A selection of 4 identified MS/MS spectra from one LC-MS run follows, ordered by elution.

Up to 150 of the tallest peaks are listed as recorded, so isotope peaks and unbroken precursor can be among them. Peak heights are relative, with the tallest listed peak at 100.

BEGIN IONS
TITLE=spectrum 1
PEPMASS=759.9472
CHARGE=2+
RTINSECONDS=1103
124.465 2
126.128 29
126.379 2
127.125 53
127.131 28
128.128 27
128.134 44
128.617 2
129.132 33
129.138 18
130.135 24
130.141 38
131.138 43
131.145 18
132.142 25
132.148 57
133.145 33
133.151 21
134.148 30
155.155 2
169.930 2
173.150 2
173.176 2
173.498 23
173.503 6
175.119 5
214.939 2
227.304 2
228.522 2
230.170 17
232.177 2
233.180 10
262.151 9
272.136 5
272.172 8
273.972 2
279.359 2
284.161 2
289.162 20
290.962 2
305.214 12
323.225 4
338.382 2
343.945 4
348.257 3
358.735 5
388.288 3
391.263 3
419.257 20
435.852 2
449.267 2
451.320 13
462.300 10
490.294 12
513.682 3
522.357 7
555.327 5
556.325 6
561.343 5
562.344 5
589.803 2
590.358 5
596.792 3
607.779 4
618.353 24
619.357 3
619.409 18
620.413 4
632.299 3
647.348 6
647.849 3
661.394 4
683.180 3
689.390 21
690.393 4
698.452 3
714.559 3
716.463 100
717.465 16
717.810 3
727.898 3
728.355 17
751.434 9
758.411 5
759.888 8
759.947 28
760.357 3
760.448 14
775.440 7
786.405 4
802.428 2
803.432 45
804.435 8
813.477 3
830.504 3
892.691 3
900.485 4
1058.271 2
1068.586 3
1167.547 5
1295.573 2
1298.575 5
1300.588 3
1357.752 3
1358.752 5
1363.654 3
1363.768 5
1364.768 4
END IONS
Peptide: (tmtpro)-NAQANPPAK(tmtpro), very high
Mods: a TMTpro tag on the N-terminus and a TMTpro tag on K9; Formula: C54[13C]14H113N15[15N]4O19; Error: -0.8 ppm; Measured neutral mass: 1517.880 Da
Identified fragments:
716.463 y4
132.148 tag reporter
127.125 tag reporter
803.432 b5
128.134 tag reporter
131.138 tag reporter
130.141 tag reporter
129.132 tag reporter
133.145 tag reporter
134.148 tag reporter
126.128 tag reporter
759.947 parent²⁺
127.131 tag reporter
128.128 tag reporter
132.142 tag reporter
618.353 b3
130.135 tag reporter
133.151 tag reporter
689.390 b4
419.257 b1
619.409 y3
129.138 tag reporter
131.145 tag reporter
717.465 y4 13C
760.448 parent²⁺ 13C
451.320 y1
490.294 b2
305.214 whole tag
462.300 a2
751.434 parent-NH3²⁺
804.435 b5 13C
522.357 y2
775.440 a5
590.358 a3
358.735 y4²⁺
786.405 b5-NH3
661.394 a4
620.413 y3 13C
900.485 b6
690.393 b4 13C
830.504 y5
391.263 a1
698.452 y4-H2O
619.357 b3 13C
813.477 y5-NH3

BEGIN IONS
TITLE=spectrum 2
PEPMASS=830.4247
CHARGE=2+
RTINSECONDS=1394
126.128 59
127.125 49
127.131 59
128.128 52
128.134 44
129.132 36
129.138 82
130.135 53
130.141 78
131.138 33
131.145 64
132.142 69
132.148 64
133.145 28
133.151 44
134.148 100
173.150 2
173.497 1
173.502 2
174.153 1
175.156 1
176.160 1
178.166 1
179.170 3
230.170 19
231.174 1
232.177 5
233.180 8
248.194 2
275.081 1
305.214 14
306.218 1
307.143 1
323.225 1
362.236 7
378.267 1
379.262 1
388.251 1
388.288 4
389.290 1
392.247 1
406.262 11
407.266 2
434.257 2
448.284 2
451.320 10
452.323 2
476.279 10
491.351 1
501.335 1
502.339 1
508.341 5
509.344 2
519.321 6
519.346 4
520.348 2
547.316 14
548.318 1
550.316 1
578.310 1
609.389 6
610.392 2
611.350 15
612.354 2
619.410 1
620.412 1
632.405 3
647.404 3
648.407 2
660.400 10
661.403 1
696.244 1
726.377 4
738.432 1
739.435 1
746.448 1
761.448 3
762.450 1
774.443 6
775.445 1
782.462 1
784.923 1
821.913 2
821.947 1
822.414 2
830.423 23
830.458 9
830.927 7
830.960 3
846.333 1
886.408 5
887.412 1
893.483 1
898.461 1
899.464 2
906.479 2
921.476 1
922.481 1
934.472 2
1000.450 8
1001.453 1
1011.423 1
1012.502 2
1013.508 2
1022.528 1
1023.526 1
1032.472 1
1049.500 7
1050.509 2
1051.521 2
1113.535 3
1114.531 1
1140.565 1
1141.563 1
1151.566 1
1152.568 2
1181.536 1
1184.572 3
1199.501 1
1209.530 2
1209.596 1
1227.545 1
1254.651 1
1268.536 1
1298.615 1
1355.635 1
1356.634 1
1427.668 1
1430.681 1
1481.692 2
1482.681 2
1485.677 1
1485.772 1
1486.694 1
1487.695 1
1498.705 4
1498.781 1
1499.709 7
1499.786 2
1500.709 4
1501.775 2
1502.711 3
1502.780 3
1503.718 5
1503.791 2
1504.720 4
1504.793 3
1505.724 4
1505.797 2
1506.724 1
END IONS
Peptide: (tmtpro)-GNALNC(cam)DC(cam)K(tmtpro), very high
Mods: a TMTpro tag on the N-terminus, carbamidomethylation on C6, carbamidomethylation on C8 and a TMTpro tag on K9; Formula: C55[13C]14H116N16[15N]4O22S2; Error: -1.0 ppm; Measured neutral mass: 1658.835 Da
Identified fragments:
134.148 tag reporter
129.138 tag reporter
130.141 tag reporter
132.142 tag reporter
132.148 tag reporter
131.145 tag reporter
126.128 tag reporter
127.131 tag reporter
130.135 tag reporter
128.128 tag reporter
127.125 tag reporter
133.151 tag reporter
128.134 tag reporter
129.132 tag reporter
131.138 tag reporter
133.145 tag reporter
830.423 parent²⁺
611.350 y2
547.316 b3
305.214 whole tag
476.279 b2
660.400 b4
451.320 y1
1000.450 y5
1049.500 b7
830.927 parent²⁺ 13C
362.236 b1
774.443 b5
519.321 a3
886.408 y4
726.377 y3
632.405 a4
1113.535 y6
1184.572 y7
1050.509 b7 13C
448.284 a2
1051.521 b7 13C2
612.354 y2 13C
821.913 parent-NH3²⁺
1209.530 b8
934.472 b6
822.414 parent-NH3²⁺ 13C
906.479 a6
452.323 y1 13C
548.318 b3 13C
1001.453 y5 13C
746.448 a5
1298.615 y8
775.445 b5 13C
887.412 y4 13C
1181.536 a8
306.218 whole tag 13C
1114.531 y6 13C
661.403 b4 13C
1032.472 b7-NH3
Likely co-fragmented peptide: (tmtpro)-TLQNC(cam)ETGK(tmtpro) (2+), giving y2 508.341, b2 519.346, y3 609.389, b3 647.404, y4 738.432, b4 761.448, y5 898.461, b5 921.476, y6 1012.502, y7 1140.565, b7 1151.566

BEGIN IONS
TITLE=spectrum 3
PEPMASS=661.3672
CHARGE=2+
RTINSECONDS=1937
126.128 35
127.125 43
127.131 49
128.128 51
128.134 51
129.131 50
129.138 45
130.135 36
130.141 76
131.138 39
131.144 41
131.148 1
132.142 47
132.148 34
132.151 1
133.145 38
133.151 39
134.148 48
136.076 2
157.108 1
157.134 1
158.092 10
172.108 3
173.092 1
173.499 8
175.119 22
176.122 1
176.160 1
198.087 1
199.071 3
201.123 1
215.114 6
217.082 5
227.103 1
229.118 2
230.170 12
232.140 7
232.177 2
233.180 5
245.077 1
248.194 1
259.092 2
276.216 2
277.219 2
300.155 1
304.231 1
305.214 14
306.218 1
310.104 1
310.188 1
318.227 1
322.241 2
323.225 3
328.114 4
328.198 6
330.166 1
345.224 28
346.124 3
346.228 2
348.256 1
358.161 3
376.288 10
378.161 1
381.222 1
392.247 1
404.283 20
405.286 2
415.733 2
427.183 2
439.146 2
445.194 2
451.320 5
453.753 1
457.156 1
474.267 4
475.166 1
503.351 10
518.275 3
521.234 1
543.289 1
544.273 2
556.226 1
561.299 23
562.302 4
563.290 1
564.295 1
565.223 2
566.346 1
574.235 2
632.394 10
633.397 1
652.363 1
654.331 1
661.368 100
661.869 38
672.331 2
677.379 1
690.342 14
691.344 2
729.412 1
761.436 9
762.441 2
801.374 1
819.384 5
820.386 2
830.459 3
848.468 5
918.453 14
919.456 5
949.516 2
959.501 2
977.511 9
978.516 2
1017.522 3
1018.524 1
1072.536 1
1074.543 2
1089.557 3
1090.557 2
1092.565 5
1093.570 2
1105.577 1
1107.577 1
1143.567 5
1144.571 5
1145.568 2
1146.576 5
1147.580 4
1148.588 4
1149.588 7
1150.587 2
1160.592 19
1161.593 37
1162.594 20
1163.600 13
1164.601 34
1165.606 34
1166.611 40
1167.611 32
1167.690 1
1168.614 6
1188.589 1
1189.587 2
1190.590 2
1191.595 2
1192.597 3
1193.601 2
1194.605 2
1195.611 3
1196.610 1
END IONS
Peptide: (tmtpro)-VVEESELGR, very high
Mods: a TMTpro tag on the N-terminus; Formula: C50[13C]7H97N13[15N]2O20; Error: -0.9 ppm; Protein match: Complement component C9 (C9, Q62930); Protein's organism: Rattus norvegicus; Measured neutral mass: 1320.720 Da
Identified fragments:
661.368 parent²⁺
130.141 tag reporter
128.128 tag reporter
128.134 tag reporter
129.131 tag reporter
127.131 tag reporter
134.148 tag reporter
132.142 tag reporter
129.138 tag reporter
127.125 tag reporter
131.144 tag reporter
131.138 tag reporter
133.151 tag reporter
661.869 parent²⁺ 13C
133.145 tag reporter
130.135 tag reporter
126.128 tag reporter
132.148 tag reporter
345.224 y3
561.299 y5
175.119 y1
404.283 b1
918.453 y8
305.214 whole tag
690.342 y6
158.092 y1-NH3
503.351 b2
632.394 b3
376.288 a1
977.511 b6
761.436 b4
232.140 y2
328.198 y3-NH3
215.114 y2-NH3
819.384 y7
848.468 b5
217.082 ES internal
919.456 y8 13C
474.267 y4
562.302 y5 13C
328.114 EES-H2O internal
830.459 b5-H2O
199.071 ES-H2O internal
358.161 VEE internal
346.124 EES internal
978.516 b6 13C
949.516 a6
346.228 y3 13C
691.344 y6 13C
820.386 y7 13C
762.441 b4 13C
672.331 y6-H2O
229.118 VE internal
405.286 b1 13C
445.194 VEES internal
959.501 b6-H2O
544.273 y5-NH3
259.092 EE internal
157.108 y1-H2O
652.363 parent-H2O²⁺
300.155 ELG internal
801.374 y7-H2O
543.289 y5-H2O
633.397 b3 13C
475.166 EESE internal
306.218 whole tag 13C
131.148 tag reporter
176.122 y1 13C
132.151 tag reporter
330.166 SEL internal
201.123 VE-CO internal

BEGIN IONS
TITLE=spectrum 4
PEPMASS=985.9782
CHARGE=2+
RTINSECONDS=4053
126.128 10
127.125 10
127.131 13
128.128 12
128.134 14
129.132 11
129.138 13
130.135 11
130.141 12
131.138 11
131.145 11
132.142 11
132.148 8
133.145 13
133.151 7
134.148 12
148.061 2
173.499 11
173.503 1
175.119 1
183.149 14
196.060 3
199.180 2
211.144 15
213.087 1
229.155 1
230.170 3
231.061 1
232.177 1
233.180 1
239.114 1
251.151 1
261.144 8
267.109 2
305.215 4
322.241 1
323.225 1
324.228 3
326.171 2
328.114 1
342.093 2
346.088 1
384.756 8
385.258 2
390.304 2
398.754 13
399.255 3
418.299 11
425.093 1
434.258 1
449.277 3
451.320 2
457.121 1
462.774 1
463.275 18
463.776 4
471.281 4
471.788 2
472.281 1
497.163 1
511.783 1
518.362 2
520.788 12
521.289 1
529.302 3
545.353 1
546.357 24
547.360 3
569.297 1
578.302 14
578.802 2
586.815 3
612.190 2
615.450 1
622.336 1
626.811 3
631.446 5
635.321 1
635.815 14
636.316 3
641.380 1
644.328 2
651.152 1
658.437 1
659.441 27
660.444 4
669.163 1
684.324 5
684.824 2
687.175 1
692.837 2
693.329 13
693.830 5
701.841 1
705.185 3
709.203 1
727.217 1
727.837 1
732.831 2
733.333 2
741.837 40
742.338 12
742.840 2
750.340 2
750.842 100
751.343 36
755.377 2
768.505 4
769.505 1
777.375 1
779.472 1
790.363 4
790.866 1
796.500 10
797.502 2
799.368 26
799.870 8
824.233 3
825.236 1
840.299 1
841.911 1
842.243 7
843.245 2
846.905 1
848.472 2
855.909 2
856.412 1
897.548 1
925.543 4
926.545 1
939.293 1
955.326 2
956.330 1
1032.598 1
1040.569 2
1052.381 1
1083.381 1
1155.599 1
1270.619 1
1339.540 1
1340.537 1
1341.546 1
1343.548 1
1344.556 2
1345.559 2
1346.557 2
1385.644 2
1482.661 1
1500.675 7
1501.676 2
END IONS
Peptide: (tmtpro)-LQLHEDDDDDPLIE, very high
Mods: a TMTpro tag on the N-terminus; Formula: C78[13C]7H132N18[15N]2O33; Error: -1.2 ppm; Protein match: bis(5'-adenosyl)-triphosphatase (Enpp4, A0ABK0LW61); Protein's organism: Rattus norvegicus; Measured neutral mass: 1969.942 Da
Identified fragments:
750.842 b10²⁺
741.837 b10-H2O²⁺
751.343 b10²⁺ 13C
659.441 b3
799.368 b11²⁺
546.357 b2
211.144 PL internal
578.302 b7²⁺
183.149 PL-CO internal
635.815 b8²⁺
128.134 tag reporter
129.138 tag reporter
693.329 b9²⁺
127.131 tag reporter
133.145 tag reporter
134.148 tag reporter
128.128 tag reporter
742.338 b10-H2O²⁺ 13C
130.141 tag reporter
132.142 tag reporter
131.138 tag reporter
129.132 tag reporter
131.145 tag reporter
130.135 tag reporter
418.299 b1
127.125 tag reporter
796.500 b4
126.128 tag reporter
261.144 y2
132.148 tag reporter
799.870 b11²⁺ 13C
1500.675 b10
133.151 tag reporter
693.830 b9²⁺ 13C
631.446 a3
684.324 b9-H2O²⁺
305.215 whole tag
660.444 b3 13C
925.543 b5
768.505 a4
471.281 y4
790.363 b11-H2O²⁺
324.228 PLI internal
636.316 b8²⁺ 13C
626.811 b8-H2O²⁺
547.360 b2 13C
1501.676 b10 13C
326.171 DPL internal
267.109 HE internal
148.061 y1
518.362 a2
390.304 a1
684.824 b9-H2O²⁺ 13C
1040.569 b6
797.502 b4 13C
1385.644 b9
742.840 b10-H2O²⁺ 13C2
578.802 b7²⁺ 13C
855.909 b12²⁺
790.866 b11-H2O²⁺ 13C
497.163 HEDD internal
239.114 HE-CO internal
856.412 b12²⁺ 13C
1155.599 b7
213.087 DP internal
1482.661 b10-H2O
569.297 b7-H2O²⁺
846.905 b12-H2O²⁺
251.151 LH internal
231.061 DD internal
897.548 a5
926.545 b5 13C
1270.619 b8
779.472 b4-NH3
769.505 a4 13C
346.088 DDD internal
472.281 y4 13C
328.114 DDP internal

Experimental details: Species: Rattus norvegicus. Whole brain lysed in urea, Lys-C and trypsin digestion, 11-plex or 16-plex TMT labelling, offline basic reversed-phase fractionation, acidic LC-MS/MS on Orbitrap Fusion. Sample conditions: material: whole brain. Digestion of the proteins employed trypsin. The instrument in this experiment was Orbitrap Fusion; ions were fragmented by HCD.